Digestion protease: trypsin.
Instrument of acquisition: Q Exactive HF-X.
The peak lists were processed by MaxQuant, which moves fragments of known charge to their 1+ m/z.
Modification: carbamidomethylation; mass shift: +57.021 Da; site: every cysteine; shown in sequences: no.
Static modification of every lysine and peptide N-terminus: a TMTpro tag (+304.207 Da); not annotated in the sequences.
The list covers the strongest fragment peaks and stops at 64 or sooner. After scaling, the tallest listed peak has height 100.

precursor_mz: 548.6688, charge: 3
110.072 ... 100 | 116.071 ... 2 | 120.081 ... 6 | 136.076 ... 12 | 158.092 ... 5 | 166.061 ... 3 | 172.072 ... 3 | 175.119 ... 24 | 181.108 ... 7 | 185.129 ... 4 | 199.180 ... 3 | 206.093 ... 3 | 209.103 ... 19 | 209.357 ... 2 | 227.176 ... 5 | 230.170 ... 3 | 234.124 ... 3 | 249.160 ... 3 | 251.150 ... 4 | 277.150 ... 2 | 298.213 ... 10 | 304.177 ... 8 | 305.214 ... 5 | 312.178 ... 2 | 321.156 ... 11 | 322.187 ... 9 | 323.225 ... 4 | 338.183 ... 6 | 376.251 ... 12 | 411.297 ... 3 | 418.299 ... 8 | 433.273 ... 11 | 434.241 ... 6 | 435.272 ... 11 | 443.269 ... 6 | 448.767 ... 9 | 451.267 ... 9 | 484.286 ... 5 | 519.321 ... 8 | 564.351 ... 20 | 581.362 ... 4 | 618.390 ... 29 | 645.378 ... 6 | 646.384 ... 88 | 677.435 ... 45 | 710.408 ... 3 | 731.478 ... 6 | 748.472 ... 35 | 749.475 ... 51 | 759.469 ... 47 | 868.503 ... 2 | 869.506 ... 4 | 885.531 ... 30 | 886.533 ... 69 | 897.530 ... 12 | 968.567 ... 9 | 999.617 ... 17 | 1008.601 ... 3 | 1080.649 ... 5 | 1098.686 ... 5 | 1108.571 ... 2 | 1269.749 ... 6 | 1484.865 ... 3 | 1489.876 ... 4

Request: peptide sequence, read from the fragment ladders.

The 3+ precursor ion, m/z 548.6688, has neutral mass 1642.985 Da.

y series | from C-terminus | start H2O + H+ (19.018):
y1 175.119: +156.101 = R
y2 338.183: +163.064 = Y
y3 451.267: +113.084 = L/I
y4 564.351: +113.084 = L/I
y5 677.435: +113.084 = L/I
y6 748.472: +71.037 = A
y7 885.531: +137.059 = H
Gap between the last y ion and the whole peptide (MH+): 758.46 = a stretch of undetermined residues

The b-ion series, read from the N-terminus, with a start of 1.007 (one proton):
b1 376.251: +375.244 = A with the terminal +304.21
b2 433.273: +57.022 = G
b4 646.384: +213.111 = a gap that fits G + R, or N + V (order open)
b5 759.469: +113.085 = L/I
b? 1080.649: +321.180 = a stretch of undetermined residues

Together the steps give AG{213.111}LHALLLYR, with each open stretch written as its mass. Any L could be I.

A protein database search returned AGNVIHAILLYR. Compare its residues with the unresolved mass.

213.111: NV, 213.111 by calculation
Its calculated mass is 1642.984 Da, and the precursor gives 1642.985.

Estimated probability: 0.99
Fragment matches:
- 110.072: imm. H
- 136.076: imm. Y
- 158.092: y(1)-NH3
- 172.072: internal-GN
- 175.119: y(1)
- 181.108: internal-HA-CO
- 185.129: internal-AI
- 199.180: internal-IL-CO
- 209.103: internal-HA
- 227.176: internal-IL
- 251.150: internal-IH
- 298.213: internal-AIL
- 305.214: whole tag
- 321.156: y(2)-NH3
- 322.187: internal-IHA
- 338.183: y(2)
- 376.251: b(1)
- 411.297: internal-AILL
- 433.273: b(2)
- 434.241: y(3)-NH3
- 435.272: internal-IHAI
- 443.269: y(7)++
- 448.767: b(6)++
- 451.267: y(3)
- 484.286: b(7)++
- 519.321: a(3)
- 564.351: y(4)
- 618.390: a(4)
- 646.384: b(4)
- 677.435: y(5)
- 731.478: a(5)
- 748.472: y(6)
- 759.469: b(5)
- 868.503: y(7)-NH3
- 885.531: y(7)
- 1080.649: b(8)